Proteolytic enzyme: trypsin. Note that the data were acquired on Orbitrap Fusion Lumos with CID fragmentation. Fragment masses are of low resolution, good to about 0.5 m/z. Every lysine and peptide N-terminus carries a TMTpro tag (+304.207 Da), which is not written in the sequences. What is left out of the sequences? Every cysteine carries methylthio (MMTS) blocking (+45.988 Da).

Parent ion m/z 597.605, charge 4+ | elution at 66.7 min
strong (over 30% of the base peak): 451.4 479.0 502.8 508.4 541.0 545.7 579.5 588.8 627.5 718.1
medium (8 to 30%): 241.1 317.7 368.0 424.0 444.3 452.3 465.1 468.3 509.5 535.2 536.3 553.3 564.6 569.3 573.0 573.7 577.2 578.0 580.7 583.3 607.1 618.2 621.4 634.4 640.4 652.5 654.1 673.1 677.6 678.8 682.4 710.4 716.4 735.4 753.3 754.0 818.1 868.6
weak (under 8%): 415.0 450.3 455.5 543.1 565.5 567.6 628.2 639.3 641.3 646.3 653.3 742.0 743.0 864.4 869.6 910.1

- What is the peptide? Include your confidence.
  * DKLDILGAAETGSGK | 0.99

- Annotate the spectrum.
  y1 +K = 451.4; y2 +G = 508.4; y4 +GS = 652.5; b4^2+ = 541.0; b7^2+ +ILG = 682.4; b8^2+ +A = 718.1; b10^2+ +AE = 818.1; b11^2+ +T = 868.6; y4-H2O = 634.4; y5-H2O = 735.4; y6-H2O = 864.4; y5 or b9^2+ = 753.3; y1 iso1 = 452.3; y2 iso1 = 509.5; y4 iso1 = 653.3

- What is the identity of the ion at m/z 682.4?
  m/z 682.4 is b7^2+: the first 7 residues (DKLDILG), charge 2+.